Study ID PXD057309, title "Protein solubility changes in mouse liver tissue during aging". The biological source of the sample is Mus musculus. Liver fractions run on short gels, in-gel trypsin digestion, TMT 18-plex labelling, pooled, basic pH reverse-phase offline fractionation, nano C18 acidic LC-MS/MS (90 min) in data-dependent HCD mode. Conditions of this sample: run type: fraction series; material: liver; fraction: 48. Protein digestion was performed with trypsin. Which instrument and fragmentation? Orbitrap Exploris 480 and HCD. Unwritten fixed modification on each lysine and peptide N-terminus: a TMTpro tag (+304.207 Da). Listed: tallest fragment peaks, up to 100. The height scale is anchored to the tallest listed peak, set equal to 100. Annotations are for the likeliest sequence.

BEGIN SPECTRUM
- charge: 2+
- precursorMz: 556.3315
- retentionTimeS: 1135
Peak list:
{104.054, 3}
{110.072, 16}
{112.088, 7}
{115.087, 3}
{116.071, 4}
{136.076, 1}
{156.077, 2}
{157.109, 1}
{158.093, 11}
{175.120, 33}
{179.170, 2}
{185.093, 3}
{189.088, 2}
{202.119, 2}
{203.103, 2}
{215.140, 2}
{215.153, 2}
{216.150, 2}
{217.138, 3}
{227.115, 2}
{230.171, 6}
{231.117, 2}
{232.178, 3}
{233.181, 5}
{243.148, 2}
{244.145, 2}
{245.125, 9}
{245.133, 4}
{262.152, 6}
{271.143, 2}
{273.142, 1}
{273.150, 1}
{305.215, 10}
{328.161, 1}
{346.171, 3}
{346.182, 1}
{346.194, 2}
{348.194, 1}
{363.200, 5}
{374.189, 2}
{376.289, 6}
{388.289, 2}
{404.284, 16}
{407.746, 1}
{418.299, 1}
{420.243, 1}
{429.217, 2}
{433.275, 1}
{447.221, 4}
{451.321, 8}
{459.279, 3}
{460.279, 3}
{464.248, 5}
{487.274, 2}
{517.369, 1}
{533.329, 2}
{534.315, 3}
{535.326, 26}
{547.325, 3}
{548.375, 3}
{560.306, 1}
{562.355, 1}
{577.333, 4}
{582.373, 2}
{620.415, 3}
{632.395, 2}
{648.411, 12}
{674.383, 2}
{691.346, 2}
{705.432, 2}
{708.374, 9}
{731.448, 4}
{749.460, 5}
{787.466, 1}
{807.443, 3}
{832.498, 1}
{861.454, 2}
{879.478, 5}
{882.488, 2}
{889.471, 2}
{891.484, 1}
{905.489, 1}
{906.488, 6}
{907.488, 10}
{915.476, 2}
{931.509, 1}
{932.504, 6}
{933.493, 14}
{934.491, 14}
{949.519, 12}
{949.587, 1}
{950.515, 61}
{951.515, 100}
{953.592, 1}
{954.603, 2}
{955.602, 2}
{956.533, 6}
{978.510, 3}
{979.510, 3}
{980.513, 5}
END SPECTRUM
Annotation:
m/z 175.120: y1 +R
m/z 262.152: y2 +S
m/z 363.200: y3 +T
m/z 464.248: y4 +T
m/z 577.333: y5 +I
m/z 708.374: y6 +M
m/z 404.284: b1 +V
m/z 535.326: b2 +M
m/z 648.411: b3 +I
m/z 749.460: b4 +T
m/z 157.109: y1-H2O
m/z 158.093: y1-NH3
m/z 244.145: y2-H2O
m/z 245.125: y2-NH3
m/z 346.171: y3-NH3
m/z 447.221: y4-NH3
m/z 560.306: y5-NH3
m/z 691.346: y6-NH3
m/z 731.448: b4-H2O
m/z 832.498: b5-H2O
m/z 376.289: a1
m/z 620.415: a3
m/z 547.325: precursor-H2O++
m/z 346.182: int. MIT
m/z 104.054: immonium M
m/z 112.088: immonium R-NH3
m/z 305.215: whole tag
Best hit: VMITTSR
Reliability: 99%
Chemical formula: C41[13C]7H87N11[15N]2O14S | Calculated mass: 1110.6392 Da | Share of listed intensity explained: 33% | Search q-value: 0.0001 | From protein: U3 small nucleolar ribonucleoprotein protein IMP4 (Imp4, Q8VHZ7) | Residues: 85-91 | Organism: Mus musculus